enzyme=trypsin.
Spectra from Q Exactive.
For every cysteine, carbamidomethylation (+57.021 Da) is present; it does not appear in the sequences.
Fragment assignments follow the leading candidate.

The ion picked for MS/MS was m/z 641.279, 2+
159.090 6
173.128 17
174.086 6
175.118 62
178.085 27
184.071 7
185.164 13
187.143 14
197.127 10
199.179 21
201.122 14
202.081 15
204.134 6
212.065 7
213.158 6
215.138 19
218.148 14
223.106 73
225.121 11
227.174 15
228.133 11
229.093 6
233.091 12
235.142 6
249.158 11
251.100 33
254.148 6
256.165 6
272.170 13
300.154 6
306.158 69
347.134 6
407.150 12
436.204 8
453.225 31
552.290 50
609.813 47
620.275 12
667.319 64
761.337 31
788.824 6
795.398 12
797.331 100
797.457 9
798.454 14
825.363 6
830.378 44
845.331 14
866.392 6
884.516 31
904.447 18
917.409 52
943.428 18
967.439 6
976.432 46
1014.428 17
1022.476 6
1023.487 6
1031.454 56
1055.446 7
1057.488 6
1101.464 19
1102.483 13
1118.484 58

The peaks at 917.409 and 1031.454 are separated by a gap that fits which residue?
gap=114.045; residue=asparagine (N); residue mass=114.043

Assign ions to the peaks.
175.118 -> y1 | 306.158 -> y2 | 453.225 -> y3 | 552.290 -> y4 | 667.319 -> y5 | 830.378 -> y6 | 917.409 -> y7 | 1031.454 -> y8 | 1118.484 -> y9 | 251.100 -> b2 | 436.204 -> y3-NH3 | 1014.428 -> y8-NH3 | 1101.464 -> y9-NH3 | 233.091 -> b2-H2O | 347.134 -> b3-H2O | 223.106 -> a2 | 174.086 -> int. SN-CO | 184.071 -> int. SN-H2O | 202.081 -> int. SN

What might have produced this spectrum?
YSNSYDVFMR
ID confidence: firm

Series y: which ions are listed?
y1, y2, y3, y4, y5, y6, y7, y8 and y9.

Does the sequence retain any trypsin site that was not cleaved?
No missed sites.

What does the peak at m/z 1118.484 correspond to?
What appears at m/z 1118.484 is y9, namely the last 9 residues (SNSYDVFMR), charge 1+.